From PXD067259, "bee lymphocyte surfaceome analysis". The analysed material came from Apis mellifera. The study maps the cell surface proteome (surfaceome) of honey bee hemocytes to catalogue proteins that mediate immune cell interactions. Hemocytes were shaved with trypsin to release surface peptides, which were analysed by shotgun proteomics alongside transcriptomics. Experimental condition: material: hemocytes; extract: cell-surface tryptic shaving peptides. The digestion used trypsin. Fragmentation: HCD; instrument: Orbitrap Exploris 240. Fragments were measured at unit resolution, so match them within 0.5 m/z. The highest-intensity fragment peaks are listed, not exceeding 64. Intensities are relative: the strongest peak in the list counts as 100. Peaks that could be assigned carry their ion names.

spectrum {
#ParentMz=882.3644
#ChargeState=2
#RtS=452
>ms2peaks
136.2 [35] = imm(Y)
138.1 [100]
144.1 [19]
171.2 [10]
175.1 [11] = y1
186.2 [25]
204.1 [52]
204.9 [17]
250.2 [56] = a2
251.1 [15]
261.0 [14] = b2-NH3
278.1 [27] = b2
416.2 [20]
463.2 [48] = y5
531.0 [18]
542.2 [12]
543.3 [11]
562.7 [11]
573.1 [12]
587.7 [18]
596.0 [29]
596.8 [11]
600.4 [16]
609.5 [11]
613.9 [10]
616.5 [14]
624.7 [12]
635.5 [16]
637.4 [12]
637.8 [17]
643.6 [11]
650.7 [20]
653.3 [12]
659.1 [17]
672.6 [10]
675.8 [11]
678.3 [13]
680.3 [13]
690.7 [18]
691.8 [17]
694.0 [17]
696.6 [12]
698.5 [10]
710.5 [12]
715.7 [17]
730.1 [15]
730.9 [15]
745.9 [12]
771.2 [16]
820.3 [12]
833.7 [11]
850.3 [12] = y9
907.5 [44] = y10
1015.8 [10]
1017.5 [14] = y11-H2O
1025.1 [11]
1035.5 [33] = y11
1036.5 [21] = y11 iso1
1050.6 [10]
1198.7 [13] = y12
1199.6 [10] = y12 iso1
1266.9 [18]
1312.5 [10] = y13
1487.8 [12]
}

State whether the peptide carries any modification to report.
No, there is none to report.

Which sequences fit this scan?
NYSSNYQGNSGESGGSR 99%